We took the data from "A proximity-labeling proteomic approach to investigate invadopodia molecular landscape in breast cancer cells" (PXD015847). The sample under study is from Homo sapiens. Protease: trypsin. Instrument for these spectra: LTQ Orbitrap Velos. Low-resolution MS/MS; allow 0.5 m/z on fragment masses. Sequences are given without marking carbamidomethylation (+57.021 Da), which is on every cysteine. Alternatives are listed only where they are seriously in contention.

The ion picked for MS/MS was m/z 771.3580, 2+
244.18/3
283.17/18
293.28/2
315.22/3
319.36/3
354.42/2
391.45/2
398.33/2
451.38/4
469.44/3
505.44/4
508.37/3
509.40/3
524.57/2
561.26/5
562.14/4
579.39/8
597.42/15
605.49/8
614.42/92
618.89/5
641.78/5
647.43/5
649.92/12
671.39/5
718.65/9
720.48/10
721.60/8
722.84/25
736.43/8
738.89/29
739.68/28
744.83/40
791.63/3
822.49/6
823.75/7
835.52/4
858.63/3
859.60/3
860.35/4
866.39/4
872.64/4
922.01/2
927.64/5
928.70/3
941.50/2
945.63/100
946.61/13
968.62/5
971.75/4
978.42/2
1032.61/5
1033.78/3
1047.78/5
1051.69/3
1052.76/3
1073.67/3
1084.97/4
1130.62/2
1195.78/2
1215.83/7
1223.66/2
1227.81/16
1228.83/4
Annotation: y(3) +GSR at 319.36; y(4) +W at 505.44; y(6) +SQ at 720.48; y(7) +A at 791.63; y(9) +PG at 945.63; y(10) +Q at 1073.67; y(11) +G at 1130.62; y(12) +P at 1227.81; y(12)(2+) at 614.42; y(13)(2+) +A at 649.92; b(2) +[+27.9949]-SQ at 244.18; b(3) +A at 315.22; b(5) +PG at 469.44; b(6) +Q at 597.42; b(9) +PGA at 822.49; b(12) +SQW at 1223.66; y(9)-H2O at 927.64; b(5)-H2O at 451.38; b(6)-H2O at 579.39; y(9)-H2O iso1 at 928.70; y(9) iso1 at 946.61; y(12) iso1 at 1228.83
Leading candidate: [+27.9949]-SQAPGQPGASQWGSR - favoured; S[+27.9949]QAPGQPGASQWGSR - outside chance
Same sequence; the site is what is uncertain.
Neutral mass: 1540.701 Da